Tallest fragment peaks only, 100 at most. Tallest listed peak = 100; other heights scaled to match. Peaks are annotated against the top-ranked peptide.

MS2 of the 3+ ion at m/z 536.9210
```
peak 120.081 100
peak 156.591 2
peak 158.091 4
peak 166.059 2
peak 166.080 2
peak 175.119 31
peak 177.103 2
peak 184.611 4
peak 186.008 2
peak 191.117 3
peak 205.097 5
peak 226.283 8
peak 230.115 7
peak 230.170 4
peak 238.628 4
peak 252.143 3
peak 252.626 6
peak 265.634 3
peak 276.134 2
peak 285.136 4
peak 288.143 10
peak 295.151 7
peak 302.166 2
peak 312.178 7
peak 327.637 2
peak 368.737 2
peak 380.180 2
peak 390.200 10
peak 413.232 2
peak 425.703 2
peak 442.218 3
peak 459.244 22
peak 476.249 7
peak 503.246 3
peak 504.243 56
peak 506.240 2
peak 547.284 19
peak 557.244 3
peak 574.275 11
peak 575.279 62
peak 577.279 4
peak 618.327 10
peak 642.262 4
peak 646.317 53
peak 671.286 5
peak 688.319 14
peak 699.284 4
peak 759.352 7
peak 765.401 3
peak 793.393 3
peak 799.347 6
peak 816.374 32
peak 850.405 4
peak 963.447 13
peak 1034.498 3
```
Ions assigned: immonium F 120.081, y2^2+ 156.591, y1-NH3 158.091, y1 175.119, internal FG-CO 177.103, internal FG 205.097, tag ion 230.170, internal AFG 276.134, internal FH 285.136, y2-NH3 295.151, y2 312.178, y6^2+ 380.180, b1 390.200, y3-NH3 442.218, y3 459.244, a2 476.249, b2 504.243, a3 547.284, y4-NH3 557.244, y4 574.275, b3 575.279, b4 646.317, y5-NH3 671.286, y5 688.319, y6 759.352, b5 793.393, y7-NH3 799.347, y7 816.374, b6 850.405, y8 963.447
Putative IDs:
* (tmt)-C(cam)NAAFGANDFHR, probability 99%
Modified residues: a TMT 6/10/11-plex tag on the N-terminus and carbamidomethylation on C1 | Calculated monoisotopic mass: 1607.7466 Da | Matched intensity: 84% | From protein: E3 ubiquitin-protein ligase BRE1A (RNF20, Q5VTR2) | Precursor neutral mass: 1607.741 Da | Order taken from the database: none

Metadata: The biological material was derived from Homo sapiens. Conditions of this sample: strain: SaOS-2; material: osteosarcoma cells; tmt mix: MST4 overexpression and empty vector control, three replicates each. Protein digestion was performed with trypsin. For these measurements the instrument was Orbitrap Fusion and fragmentation was done by HCD.